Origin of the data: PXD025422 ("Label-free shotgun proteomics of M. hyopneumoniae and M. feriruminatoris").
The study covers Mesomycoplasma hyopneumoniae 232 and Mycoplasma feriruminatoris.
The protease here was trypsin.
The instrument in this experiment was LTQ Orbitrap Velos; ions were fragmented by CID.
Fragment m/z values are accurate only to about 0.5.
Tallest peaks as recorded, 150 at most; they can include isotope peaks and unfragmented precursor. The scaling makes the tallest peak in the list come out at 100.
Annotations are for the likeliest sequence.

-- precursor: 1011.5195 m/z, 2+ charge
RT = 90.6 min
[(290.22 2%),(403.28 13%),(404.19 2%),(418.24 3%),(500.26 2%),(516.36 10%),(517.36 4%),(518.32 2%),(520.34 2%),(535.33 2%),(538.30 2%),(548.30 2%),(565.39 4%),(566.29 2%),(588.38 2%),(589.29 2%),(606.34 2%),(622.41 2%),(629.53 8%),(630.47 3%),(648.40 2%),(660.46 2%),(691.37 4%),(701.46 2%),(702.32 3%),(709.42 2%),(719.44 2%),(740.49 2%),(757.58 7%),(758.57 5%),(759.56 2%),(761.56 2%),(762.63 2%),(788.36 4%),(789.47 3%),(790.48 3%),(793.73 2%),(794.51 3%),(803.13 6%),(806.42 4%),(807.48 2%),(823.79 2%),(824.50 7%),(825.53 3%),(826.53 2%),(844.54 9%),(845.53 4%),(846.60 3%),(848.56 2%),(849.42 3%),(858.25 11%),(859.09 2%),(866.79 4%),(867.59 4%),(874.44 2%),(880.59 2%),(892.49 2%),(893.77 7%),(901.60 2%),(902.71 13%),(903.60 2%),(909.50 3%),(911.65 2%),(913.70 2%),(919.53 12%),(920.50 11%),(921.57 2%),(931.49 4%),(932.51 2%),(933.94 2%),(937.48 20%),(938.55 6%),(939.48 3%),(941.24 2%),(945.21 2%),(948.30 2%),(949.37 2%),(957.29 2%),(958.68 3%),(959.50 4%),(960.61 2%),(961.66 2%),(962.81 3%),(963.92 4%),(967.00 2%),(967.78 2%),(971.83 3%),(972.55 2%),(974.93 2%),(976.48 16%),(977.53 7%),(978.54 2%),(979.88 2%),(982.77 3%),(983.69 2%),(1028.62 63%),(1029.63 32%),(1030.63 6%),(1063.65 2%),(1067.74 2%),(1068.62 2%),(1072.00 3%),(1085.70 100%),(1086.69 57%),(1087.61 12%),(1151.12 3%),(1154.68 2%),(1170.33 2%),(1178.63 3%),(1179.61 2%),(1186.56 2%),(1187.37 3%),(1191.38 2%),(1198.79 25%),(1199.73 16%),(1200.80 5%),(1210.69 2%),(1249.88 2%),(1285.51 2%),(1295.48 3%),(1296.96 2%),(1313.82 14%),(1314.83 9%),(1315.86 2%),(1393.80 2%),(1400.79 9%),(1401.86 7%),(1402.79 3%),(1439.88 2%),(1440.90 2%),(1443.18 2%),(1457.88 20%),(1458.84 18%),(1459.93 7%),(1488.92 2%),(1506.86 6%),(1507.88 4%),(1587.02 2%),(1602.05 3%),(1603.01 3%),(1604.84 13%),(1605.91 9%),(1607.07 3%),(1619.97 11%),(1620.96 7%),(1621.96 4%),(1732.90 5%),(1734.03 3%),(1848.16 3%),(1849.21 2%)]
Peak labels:
403.28	y3 +LDR
516.36	y4 +I
629.53	y5 +L
757.58	y6 +Q
844.54	y7 +S
931.49	y8 +S
1028.62	y9 +P
1085.70	y10 +G
1198.79	y11 +L
1313.82	y12 +D
1400.79	y13 +S
1457.88	y14 +G
1604.84	y15 +F
902.71	y17++ +AQ
418.24	b4
565.39	b5 +F
824.50	b8 +GSD
937.48	b9 +L
1178.63	b12 +GPS
1506.86	b15 +SQL
1619.97	b16 +I
740.49	y6-NH3
1439.88	y14-H2O
858.25	y16-H2O++
691.37	b7-H2O
806.42	b8-H2O
919.53	b9-H2O
976.48	b10-H2O
909.50	a9
404.19	y3 isotope
517.36	y4 isotope
630.47	y5 isotope
825.53	b8 isotope
845.53	y7 isotope
932.51	y8 isotope
938.55	b9 isotope
1029.63	y9 isotope
1086.69	y10 isotope
1179.61	b12 isotope
1199.73	y11 isotope
1314.83	y12 isotope
1401.86	y13 isotope
1440.90	y14-H2O isotope
1458.84	y14 isotope
1507.88	b15 isotope
1605.91	y15 isotope
1620.96	b16 isotope
Top hit: AFAQFGSDLGPSSQLILDR [0.99]
Mods: none
Calculated monoisotopic mass: 2021.0218 Da
Precursor mass error: +1.3 ppm
Share of listed intensity explained: 68%
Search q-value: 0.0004
Organism: Mesomycoplasma hyopneumoniae
Order not fixed by the main ion series: A1-F2, A3-Q4, L17-R19